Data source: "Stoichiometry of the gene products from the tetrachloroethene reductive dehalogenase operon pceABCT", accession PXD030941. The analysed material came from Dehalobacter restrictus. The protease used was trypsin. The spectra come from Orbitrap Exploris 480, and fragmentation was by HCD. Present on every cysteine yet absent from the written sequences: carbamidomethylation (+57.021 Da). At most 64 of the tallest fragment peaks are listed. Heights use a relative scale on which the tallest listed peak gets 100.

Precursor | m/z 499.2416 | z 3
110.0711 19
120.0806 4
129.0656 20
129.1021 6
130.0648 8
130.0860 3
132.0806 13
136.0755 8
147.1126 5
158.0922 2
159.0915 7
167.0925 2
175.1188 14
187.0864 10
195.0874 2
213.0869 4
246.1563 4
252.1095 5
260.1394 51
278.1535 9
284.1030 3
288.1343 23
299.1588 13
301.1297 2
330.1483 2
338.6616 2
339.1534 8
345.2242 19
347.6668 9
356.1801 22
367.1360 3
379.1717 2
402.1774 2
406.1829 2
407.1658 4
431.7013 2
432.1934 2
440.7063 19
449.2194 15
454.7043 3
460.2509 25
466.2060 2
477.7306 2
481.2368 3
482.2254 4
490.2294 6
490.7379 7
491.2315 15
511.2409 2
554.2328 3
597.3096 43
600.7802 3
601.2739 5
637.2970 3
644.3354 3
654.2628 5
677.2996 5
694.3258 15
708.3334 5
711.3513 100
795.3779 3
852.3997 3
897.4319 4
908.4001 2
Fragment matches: y1 +K (147.1126); y2 +M (278.1535); y4 +PD (490.2294); y1-H2O (129.1021); y1-NH3 (130.0860); b2-NH3 (213.0869); b4-H2O (406.1829); b4-NH3 (407.1658); b5-NH3 (554.2328); b7-NH3 (795.3779); b8-NH3 (852.3997); b11-H2O++ (600.7802); b11-NH3++ (601.2739); imm. H (110.0711); imm. F (120.0806)
Candidates:
- QTGHFLQGHPDMK - 0.90
Share of listed intensity explained: 13%; Cleavages seen: 3 of 12; From protein: Transketolase (GQ588_14215, A0A857DLW0); Measured neutral mass: 1494.703 Da; Order taken from the database: Q1-H9, P10-D11